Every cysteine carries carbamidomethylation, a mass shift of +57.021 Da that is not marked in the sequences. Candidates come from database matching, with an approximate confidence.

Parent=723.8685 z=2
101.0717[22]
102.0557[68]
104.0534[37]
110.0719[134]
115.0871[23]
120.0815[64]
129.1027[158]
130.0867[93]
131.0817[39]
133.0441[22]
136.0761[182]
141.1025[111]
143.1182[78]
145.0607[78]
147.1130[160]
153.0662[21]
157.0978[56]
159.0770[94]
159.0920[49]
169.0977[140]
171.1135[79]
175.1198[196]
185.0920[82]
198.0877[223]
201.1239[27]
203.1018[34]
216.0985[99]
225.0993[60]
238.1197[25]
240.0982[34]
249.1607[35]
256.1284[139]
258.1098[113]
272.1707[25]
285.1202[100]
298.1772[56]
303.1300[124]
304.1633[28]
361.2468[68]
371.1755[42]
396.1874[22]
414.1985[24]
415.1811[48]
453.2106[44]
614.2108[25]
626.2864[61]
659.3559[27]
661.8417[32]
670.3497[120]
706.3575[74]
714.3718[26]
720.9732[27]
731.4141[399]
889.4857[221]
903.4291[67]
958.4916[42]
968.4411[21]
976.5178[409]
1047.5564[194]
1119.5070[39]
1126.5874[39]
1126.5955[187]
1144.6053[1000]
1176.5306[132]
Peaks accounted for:
1144.6053: y11
976.5178: y9
731.4141: y6
198.0877: b3-H2O
889.4857: y8
1047.5564: y10
1126.5955: y11-H2O
147.1130: y1
129.1027: y1-H2O
169.0977: int(PA)
256.1284: int(ASP)
303.1300: b4
141.1025: int(PA-CO)
285.1202: b4-H2O
216.0985: b3
159.0770: int(SA)
130.0867: y1-NH3
185.0920: int(SP)
145.0607: b2
361.2468: y3
157.0978: int(SP-CO)
453.2106: b6-H2O
371.1755: int(PCI)
131.0817: int(SA-CO)
238.1197: int(ASP-H2O)
414.1985: int(PASGT)
133.0441: immonium C(cam)
Top candidate: GSASPASGTPCITIK
Estimated confidence: 99%
Competing matches: none found
Explained intensity: 67%; Source protein: Cytoplasmic dynein 2 heavy chain 1 (Tb11.02.0030, Q386R7); Residues: 4204-4218; Observed mass: 1445.722 Da; Stretches of unproven order: G1-S2, G8-T9, P10-I12, T13-I14

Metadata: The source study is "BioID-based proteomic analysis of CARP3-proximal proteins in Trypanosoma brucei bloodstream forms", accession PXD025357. Material from Trypanosoma brucei was analysed. The sample: material: cells; time: bloodstream form. Digestion: trypsin. Measured on Q Exactive. Fragments with a clear isotope pattern were recalculated as singly charged ions.